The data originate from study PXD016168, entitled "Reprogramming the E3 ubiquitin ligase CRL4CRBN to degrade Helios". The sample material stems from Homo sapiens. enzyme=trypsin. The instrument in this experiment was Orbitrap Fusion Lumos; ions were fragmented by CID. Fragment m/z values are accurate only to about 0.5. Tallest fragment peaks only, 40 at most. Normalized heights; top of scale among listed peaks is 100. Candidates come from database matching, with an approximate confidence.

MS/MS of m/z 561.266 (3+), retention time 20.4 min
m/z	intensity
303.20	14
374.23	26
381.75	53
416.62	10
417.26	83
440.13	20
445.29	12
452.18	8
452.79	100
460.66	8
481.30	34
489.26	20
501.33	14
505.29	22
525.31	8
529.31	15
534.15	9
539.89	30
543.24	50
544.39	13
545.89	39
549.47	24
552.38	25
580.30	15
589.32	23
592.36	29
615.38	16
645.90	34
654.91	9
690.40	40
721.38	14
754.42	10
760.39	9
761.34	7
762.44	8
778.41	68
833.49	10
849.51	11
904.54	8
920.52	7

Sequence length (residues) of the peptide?
A total of 15 residues.

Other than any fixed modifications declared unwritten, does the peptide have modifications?
Yes. Modification(s): a TMT 6/10/11-plex tag on the N-terminus and oxidation on M6.

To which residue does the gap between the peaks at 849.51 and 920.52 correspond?
The gap amounts to 71.01; the matching residue is alanine (A) at residue mass 71.04.

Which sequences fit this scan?
#1 (+229.16)-EGGAAM(+15.99)AAGESMAQR, very high, 99%

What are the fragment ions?
452.79 = b8²⁺ | 417.26 = b7²⁺ | 778.41 = y7 | 690.40 = b13²⁺ | 545.89 = b10²⁺ | 645.90 = b12-H2O²⁺ | 481.30 = b9²⁺ | 592.36 = y5 | 374.23 = y3 | 589.32 = b11²⁺ | 505.29 = y4 | 615.38 = b5 | 580.30 = b11-H2O²⁺ | 721.38 = y6 | 303.20 = y2 | 445.29 = a3 | 849.51 = y8 | 833.49 = b7 | 754.42 = b14²⁺ | 534.15 = y10²⁺ | 760.39 = y7-H2O | 654.91 = b12²⁺ | 762.44 = b6 | 460.66 = y9²⁺ | 904.54 = b8 | 525.31 = y10-H2O²⁺ | 920.52 = y9